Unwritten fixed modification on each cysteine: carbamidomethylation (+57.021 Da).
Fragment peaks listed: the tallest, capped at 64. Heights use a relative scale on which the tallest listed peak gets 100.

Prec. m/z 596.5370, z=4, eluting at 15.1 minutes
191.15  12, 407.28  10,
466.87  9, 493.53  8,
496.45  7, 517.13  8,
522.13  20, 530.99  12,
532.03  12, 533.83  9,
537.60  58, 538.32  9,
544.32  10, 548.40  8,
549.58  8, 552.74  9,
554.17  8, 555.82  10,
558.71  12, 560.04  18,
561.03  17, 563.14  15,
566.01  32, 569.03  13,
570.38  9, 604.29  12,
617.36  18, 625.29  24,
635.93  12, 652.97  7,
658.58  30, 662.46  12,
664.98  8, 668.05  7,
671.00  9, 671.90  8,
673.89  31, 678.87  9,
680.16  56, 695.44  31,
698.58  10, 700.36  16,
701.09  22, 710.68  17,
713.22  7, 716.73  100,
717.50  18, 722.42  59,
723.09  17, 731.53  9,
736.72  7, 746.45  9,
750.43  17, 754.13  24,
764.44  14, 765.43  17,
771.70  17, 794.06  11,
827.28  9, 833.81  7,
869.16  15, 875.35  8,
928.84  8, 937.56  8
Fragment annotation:
- y17+++, 722.42
- b11-H2O++, 695.44
- b12++, 754.13
- y5+, 617.36
- y14++, 869.16
- y6+, 764.44
- y9++, 569.03
- a2+, 191.15
- y6-H2O+ or b18+++, 746.45
- y15++, 937.56
- b8++, 496.45
Proposed sequence: AFQYHSKEQQCVIM(ox)AENRK
Conf.: near certain
Also possible: nothing close
Elemental formula: C101H159N31O32S2

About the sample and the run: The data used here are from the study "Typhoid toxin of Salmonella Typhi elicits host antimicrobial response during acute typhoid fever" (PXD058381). The sample analysed here came from Homo sapiens. Sample details: material: blood plasma, immunodepleted of 14 abundant proteins. Digestion of the proteins employed trypsin. Tandem mass spectra were obtained on LTQ Orbitrap Elite by means of CID fragmentation. Fragment tolerance: 0.5 m/z.